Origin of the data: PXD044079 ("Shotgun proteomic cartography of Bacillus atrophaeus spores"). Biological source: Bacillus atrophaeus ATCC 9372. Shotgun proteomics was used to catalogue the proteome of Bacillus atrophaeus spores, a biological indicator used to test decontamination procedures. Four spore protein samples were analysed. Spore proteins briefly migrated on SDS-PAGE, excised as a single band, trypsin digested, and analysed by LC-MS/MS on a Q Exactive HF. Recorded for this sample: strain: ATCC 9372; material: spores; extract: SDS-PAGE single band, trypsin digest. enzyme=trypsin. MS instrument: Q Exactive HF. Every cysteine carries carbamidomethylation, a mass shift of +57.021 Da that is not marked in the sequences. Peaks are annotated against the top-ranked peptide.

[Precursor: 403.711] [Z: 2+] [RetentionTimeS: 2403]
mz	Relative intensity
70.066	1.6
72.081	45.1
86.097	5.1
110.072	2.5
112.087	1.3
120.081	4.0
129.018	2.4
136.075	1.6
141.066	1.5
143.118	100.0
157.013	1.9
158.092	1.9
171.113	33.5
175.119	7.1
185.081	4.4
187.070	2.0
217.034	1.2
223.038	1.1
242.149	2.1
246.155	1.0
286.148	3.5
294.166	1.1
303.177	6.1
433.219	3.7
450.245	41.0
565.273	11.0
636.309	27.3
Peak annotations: 175.119 y_1 | 246.155 y_2 | 303.177 y_3 | 450.245 y_4 | 565.273 y_5 | 636.309 y_6 | 171.113 b_2 | 242.149 b_3 | 158.092 y_1-NH3 | 286.148 y_3-NH3 | 433.219 y_4-NH3 | 143.118 a_2 | 187.070 int AD | 72.081 V immonium | 112.087 R-NH3 immonium | 120.081 F immonium
Sequences that fit:
1. AVADFGAR | confident, 99%
Modifications: none
Calculated monoisotopic mass: 805.4083 Da
Bond coverage: 6 of 7